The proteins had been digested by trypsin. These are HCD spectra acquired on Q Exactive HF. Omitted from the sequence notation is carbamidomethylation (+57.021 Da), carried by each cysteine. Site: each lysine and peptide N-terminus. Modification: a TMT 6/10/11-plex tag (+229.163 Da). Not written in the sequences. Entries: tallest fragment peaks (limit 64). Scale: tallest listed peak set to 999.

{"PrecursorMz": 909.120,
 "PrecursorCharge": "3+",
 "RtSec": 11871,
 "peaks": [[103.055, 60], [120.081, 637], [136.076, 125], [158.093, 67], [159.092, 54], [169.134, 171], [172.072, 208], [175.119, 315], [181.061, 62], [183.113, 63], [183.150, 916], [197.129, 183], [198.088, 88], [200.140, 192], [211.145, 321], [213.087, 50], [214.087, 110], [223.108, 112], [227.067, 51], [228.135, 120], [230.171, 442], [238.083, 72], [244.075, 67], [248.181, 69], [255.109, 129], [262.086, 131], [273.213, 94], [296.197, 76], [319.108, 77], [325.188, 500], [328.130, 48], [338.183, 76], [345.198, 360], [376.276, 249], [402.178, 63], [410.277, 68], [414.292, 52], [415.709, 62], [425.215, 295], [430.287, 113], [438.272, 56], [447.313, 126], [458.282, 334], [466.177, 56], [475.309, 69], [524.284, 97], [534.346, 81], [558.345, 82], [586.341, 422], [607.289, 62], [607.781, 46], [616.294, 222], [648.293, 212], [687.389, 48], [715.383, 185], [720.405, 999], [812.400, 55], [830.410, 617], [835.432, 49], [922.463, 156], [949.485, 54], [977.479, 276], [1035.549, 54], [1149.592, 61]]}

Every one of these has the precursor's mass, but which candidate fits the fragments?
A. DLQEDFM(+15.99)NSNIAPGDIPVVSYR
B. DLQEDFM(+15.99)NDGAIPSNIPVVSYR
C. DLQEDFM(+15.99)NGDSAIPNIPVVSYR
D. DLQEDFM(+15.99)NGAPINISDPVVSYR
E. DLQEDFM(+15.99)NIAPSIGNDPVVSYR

Best fit: D

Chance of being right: 99%
Peak labels: 120.081 = F immonium; 136.076 = Y immonium; 158.093 = y1-NH3; 169.134 = internal-PV-CO; 172.072 = internal-NG; 175.119 = y1; 183.150 = internal-PI-CO; 197.129 = internal-PV; 200.140 = internal-IN-CO; 211.145 = internal-PI; 213.087 = internal-DP; 228.135 = internal-IN; 230.171 = tag ion; 262.086 = internal-M(+15.99)N; 296.197 = internal-PVV; 319.108 = internal-M(+15.99)NG; 325.188 = internal-PIN; 338.183 = y2; 345.198 = b1; 425.215 = y3; 430.287 = a2; 438.272 = internal-PINI; 458.282 = b2; 466.177 = internal-FM(+15.99)NG; 524.284 = y4; 558.345 = a3; 586.341 = b3; 687.389 = a4; 715.383 = b4; 720.405 = y6; 812.400 = b5-H2O; 830.410 = b5; 835.432 = y7; 922.463 = y8; 949.485 = a6; 977.479 = b6; 1035.549 = y9; 1149.592 = y10